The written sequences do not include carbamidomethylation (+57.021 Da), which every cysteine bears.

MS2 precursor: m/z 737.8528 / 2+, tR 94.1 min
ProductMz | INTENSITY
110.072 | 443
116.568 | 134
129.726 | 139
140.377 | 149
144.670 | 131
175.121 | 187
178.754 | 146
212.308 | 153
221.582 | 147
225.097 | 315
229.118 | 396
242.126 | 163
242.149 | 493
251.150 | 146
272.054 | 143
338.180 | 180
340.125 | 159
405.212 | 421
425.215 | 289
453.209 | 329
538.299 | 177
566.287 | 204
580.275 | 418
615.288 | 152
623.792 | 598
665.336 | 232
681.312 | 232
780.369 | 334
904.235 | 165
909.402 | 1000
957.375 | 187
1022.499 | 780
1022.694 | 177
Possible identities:
* LDSHLEDQFASGR (confidence 0.99)
PTMs: none
Monoisotopic mass: 1473.6848 Da
Intensity explained: 71%
Order not fixed by the main ion series: Q8-G12
Fragment matches:
110.07  H immonium
175.12  y1+
225.10  SH internal
229.12  b2+
251.15  HL internal
338.18  SHL internal
340.13  DSH internal
425.22  a4+
453.21  b4+
538.30  a5+
566.29  b5+
580.28  y10++
615.29  y11-NH3++
623.79  y11++
665.34  y6+
681.31  y12++
780.37  y7+
909.40  y8+
1022.50  y9+

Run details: Species of origin: Physcomitrium patens. The sample: material: protonema; treatment: high light; time: 1 h; mixed genotypes: wild type background (plastid roGFP2 sensor line) and gr1 knockout. The digestion used trypsin. The spectra come from Q Exactive, and fragmentation was by HCD.